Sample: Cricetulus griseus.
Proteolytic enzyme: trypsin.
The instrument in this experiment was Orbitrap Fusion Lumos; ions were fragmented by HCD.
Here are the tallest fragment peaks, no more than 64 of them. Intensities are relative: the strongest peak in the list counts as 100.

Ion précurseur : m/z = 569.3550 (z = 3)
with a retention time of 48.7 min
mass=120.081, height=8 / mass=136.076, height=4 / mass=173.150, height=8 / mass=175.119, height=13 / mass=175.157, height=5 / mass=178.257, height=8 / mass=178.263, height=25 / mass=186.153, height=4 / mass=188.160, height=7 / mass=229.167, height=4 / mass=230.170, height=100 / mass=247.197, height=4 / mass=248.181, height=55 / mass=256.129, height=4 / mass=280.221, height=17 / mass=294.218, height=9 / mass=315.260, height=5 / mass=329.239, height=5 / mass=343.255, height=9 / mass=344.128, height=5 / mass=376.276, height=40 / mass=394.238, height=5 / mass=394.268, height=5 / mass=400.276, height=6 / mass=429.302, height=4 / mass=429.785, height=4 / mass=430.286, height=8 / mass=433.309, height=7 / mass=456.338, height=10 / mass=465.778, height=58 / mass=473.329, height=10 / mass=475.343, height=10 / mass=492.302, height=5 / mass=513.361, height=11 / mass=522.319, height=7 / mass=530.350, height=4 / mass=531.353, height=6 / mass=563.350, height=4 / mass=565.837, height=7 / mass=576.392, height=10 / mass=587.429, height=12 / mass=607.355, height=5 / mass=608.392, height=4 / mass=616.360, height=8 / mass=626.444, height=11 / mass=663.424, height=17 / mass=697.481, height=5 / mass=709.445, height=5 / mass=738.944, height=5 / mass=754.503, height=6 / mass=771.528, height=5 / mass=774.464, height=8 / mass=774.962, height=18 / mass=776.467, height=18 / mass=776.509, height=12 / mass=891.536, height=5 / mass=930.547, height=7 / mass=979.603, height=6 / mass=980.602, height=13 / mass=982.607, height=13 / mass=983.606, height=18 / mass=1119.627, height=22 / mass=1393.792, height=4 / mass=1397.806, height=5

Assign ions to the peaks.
{"376.28": "y1 +K[TMT6plex]", "475.34": "y2 +V", "576.39": "y3 +T", "663.42": "y4 +S", "776.51": "y5 +L", "891.54": "y6 +D", "1119.63": "y8 +PM", "587.43": "b1 +[TMT6plex]-K[TMT6plex]", "294.22": "b1(2+)", "930.55": "b4 +PMD", "465.78": "b4(2+)", "522.32": "b5(2+) +L", "565.84": "b6(2+) +S", "616.36": "b7(2+) +T", "607.36": "b7-H2O(2+)", "563.35": "parent-H2O(3+)", "344.13": "PMD internal", "230.17": "cleaved tag"}

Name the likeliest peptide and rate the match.
* [TMT6plex]-K[TMT6plex]PMDLSTVK[TMT6plex] | confident

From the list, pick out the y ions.
y1, y2, y3, y4, y5, y6 and y8.